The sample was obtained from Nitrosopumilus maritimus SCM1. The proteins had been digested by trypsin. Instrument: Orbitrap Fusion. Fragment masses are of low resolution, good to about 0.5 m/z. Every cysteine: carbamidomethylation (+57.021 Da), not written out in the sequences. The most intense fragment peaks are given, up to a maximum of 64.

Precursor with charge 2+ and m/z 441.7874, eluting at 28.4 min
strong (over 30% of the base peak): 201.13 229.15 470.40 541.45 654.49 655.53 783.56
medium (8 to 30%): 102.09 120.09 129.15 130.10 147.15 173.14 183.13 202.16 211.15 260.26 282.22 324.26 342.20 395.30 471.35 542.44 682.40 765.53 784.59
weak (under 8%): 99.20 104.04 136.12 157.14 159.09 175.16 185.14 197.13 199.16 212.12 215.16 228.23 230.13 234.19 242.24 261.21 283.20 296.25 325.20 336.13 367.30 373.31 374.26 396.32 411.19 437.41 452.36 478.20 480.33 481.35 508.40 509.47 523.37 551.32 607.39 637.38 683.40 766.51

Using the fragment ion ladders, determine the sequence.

Precursor (2+) at m/z 441.7874: neutral mass 881.560 Da.

y-ion ladder, read starting at the C-terminus, from H2O plus a proton (19.018):
y1 147.15: +128.13 = K/Q
y2 260.26: +113.11 = L/I
y3 373.31: +113.05 = L/I
y4 470.40: +97.09 = P
y5 541.45: +71.05 = A
y6 654.49: +113.04 = L/I
y7 783.56: +129.07 = E
Delta (MH+ - last y): 99.01 = V

b series | from N-terminus | start H+ (1.007):
b2 229.15: +228.14 = a gap (could be D + L/I, or E + V, or M + P, or N + N, in either order)
b3 342.20: +113.05 = L/I

Matched peptide: VELAPLLK. Calculated mass: 881.559 Da. The masses do not tell L from I or K from Q, so that choice is not read from the ladders.

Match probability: 0.99
Explained peaks:
m/z 129.15: y1-18
m/z 147.15: y1
m/z 201.13: a2
m/z 211.15: b2-18
m/z 229.15: b2
m/z 242.24: y2-18
m/z 260.26: y2
m/z 324.26: b3-18
m/z 342.20: b3
m/z 373.31: y3
m/z 395.30: b4-18
m/z 396.32: b4-18 M+1
m/z 452.36: y4-18
m/z 470.40: y4
m/z 471.35: y4 M+1
m/z 523.37: y5-18
m/z 541.45: y5
m/z 542.44: y5 M+1
m/z 654.49: y6
m/z 655.53: y6 M+1
m/z 765.53: y7-18
m/z 783.56: y7
m/z 784.59: y7 M+1